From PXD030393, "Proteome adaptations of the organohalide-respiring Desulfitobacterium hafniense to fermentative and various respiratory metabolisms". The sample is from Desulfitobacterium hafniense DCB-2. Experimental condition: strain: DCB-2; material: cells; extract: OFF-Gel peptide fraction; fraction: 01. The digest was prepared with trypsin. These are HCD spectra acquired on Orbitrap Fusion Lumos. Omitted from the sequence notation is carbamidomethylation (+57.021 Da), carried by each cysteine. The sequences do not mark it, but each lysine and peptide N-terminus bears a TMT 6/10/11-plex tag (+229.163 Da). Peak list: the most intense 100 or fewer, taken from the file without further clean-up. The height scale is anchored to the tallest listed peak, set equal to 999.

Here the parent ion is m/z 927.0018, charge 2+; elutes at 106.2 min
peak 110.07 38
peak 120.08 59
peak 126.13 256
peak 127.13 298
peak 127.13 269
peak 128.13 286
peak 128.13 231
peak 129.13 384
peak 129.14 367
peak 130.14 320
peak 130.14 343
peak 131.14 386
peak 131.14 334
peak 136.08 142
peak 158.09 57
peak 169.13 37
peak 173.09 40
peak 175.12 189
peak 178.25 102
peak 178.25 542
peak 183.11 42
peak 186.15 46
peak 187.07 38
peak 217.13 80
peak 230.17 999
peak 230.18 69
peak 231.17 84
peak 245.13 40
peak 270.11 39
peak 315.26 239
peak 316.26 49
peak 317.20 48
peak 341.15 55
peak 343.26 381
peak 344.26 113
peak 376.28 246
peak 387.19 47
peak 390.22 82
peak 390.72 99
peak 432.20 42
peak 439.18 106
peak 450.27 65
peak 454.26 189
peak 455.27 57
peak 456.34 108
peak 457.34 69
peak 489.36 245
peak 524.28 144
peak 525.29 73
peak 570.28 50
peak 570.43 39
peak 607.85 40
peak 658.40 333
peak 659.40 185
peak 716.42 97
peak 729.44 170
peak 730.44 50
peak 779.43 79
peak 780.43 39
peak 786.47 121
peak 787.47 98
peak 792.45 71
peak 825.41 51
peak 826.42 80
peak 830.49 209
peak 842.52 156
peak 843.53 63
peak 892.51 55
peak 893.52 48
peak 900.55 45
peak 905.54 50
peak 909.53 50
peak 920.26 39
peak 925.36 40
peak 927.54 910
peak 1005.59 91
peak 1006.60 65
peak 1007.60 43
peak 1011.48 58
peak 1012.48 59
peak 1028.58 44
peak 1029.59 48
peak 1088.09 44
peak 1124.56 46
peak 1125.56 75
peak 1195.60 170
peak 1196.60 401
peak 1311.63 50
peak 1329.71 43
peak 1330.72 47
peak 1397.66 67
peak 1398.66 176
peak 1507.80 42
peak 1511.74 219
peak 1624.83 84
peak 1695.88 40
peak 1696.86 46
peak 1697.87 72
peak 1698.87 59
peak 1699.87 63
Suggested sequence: IISDALGETAEYVSR
Certainty: 0.99
Competing matches: none in contention
Modified residues: only the fixed ones
Elemental formula: C78[13C]4H134N19[15N]O28
Precursor error: +5.9 ppm
Matched intensity: 56%
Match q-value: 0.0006
From protein: Putative pyruvate, phosphate dikinase regulatory protein (Dhaf_4252, B8FUI8)
Ion assignments: 175.12 -> y1, 524.28 -> y4, 825.41 -> y7, 1011.48 -> y9, 1124.56 -> y10, 1195.60 -> y11, 1397.66 -> y13, 343.26 -> b1, 456.34 -> b2, 658.40 -> b4, 729.44 -> b5, 842.52 -> b6, 1028.58 -> b8, 1329.71 -> b11, 158.09 -> y1-17, 245.13 -> y2-17, 315.26 -> a1, 387.19 -> int(ISDA), 136.08 -> immonium Y, 230.17 -> intact tag, 126.13 -> tag reporter, 127.13 -> tag reporter, 127.13 -> tag reporter, 128.13 -> tag reporter, 128.13 -> tag reporter, 129.13 -> tag reporter, 129.14 -> tag reporter, 130.14 -> tag reporter, 130.14 -> tag reporter, 131.14 -> tag reporter, 131.14 -> tag reporter, 231.17 -> intact tag 13C, 316.26 -> a1 13C, 344.26 -> b1 13C, 457.34 -> b2 13C, 525.29 -> y4 13C, 659.40 -> b4 13C, 730.44 -> b5 13C, 843.53 -> b6 13C, 1029.59 -> b8 13C, 1330.72 -> b11 13C